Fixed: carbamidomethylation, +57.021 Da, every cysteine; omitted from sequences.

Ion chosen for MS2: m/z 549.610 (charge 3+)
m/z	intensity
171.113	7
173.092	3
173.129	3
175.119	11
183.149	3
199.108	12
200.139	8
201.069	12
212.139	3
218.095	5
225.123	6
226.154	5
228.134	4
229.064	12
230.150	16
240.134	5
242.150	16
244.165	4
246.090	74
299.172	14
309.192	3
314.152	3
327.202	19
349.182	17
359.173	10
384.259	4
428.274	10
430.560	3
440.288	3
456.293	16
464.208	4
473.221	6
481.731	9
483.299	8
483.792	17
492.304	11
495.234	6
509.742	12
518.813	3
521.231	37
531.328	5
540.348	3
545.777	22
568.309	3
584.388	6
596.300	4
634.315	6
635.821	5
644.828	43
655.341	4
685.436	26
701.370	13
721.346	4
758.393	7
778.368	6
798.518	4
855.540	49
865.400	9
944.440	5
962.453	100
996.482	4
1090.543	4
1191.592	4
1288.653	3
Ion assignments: 175.119 [y1 +R]; 349.182 [y3 +SS]; 464.208 [y4 +D]; 521.231 [y5 +G]; 634.315 [y6 +I]; 721.346 [y7 +S]; 778.368 [y8 +G]; 865.400 [y9 +S]; 962.453 [y10 +P]; 481.731 [y10++]; 1090.543 [y11 +K]; 545.777 [y11++]; 1191.592 [y12 +T]; 596.300 [y12++]; 1288.653 [y13 +P]; 644.828 [y13++]; 701.370 [y14++ +L]; 758.393 [y15++ +N]; 246.090 [b2 +MN]; 359.173 [b3 +L]; 944.440 [y10-H2O]; 473.221 [y10-NH3++]; 635.821 [y13-H2O++]; 229.064 [b2-NH3]; 996.482 [b10-NH3]; 218.095 [a2]; 171.113 [int. IG]; 199.108 [int. PT]; 200.139 [int. NL-CO]; 212.139 [int. TK-H2O]; 226.154 [int. KP]; 228.134 [int. NL]; 230.150 [int. TK]; 309.192 [int. PTK-H2O]; 327.202 [int. PTK]; 440.288 [int. LPTK]; 568.309 [int. PTKPSG]
Likeliest peptide: MNLPTKPSGSIGDSSR 99%
Calculated monoisotopic mass: 1645.8094 Da; Intensity explained: 67%; Bond coverage: 14 of 15

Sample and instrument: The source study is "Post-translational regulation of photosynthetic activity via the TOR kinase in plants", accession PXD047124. The sample was taken from Nicotiana benthamiana. Experimental condition: material: leaf; treatment: AZD-8055 (TOR inhibitor); dose: 10 µM. Digestion enzyme: trypsin. Spectra from Q Exactive, fragmentation method HCD.